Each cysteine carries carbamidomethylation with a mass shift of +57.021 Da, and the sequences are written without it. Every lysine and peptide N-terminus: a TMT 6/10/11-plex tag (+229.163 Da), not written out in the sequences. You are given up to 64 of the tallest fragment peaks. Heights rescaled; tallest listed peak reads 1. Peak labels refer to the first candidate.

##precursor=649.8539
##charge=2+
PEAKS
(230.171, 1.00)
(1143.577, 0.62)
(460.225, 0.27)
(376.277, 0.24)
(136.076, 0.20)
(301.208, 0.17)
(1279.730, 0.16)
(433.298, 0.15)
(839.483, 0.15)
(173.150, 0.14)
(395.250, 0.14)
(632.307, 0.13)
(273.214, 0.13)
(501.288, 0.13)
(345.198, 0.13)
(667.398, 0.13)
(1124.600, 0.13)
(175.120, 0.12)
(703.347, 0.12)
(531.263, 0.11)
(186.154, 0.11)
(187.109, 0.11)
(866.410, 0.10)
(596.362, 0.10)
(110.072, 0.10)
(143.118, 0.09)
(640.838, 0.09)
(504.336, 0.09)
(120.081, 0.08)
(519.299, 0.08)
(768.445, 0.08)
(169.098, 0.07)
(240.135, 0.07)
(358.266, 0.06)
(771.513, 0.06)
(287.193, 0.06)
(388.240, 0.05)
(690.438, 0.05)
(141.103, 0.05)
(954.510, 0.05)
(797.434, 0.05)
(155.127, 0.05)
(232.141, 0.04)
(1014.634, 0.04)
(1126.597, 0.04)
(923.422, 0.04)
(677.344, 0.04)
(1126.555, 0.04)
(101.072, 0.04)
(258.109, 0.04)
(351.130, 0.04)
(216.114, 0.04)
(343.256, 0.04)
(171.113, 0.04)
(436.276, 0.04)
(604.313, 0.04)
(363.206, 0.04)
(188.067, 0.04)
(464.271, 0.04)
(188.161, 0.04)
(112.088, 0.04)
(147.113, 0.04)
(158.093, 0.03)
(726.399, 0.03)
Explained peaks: 376.277: y1+ +K | 433.298: y2+ +G | 596.362: y3+ +Y | 667.398: y4+ +A | 768.445: y5+ +T | 839.483: y6+ +A | 954.510: y7+ +D | 345.198: b1+ +D | 460.225: b2+ +D | 531.263: b3+ +A | 632.307: b4+ +T | 703.347: b5+ +A | 866.410: b6+ +Y | 358.266: y1-H2O+ | 604.313: a4+ | 136.076: Imm-Y | 230.171: intact tag
Proposed peptide: DDATAYGK (confidence 99%)
PTMs: only the fixed ones | Precursor error: +1.0 ppm | Bond coverage: 7 of 7 | Organism: Cupriavidus necator | Precursor neutral mass: 1297.693 Da | Specificity: one end was not made by the enzyme | Order taken from the database: none

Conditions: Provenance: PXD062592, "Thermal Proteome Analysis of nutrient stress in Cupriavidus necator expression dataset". Origin (species): Cupriavidus necator H16. Recorded for this sample: strain: H16; material: cells. Proteolysis was carried out with trypsin. The instrument used was Q Exactive. Fragment peaks have been charge-reduced to 1+ wherever their charge could be determined.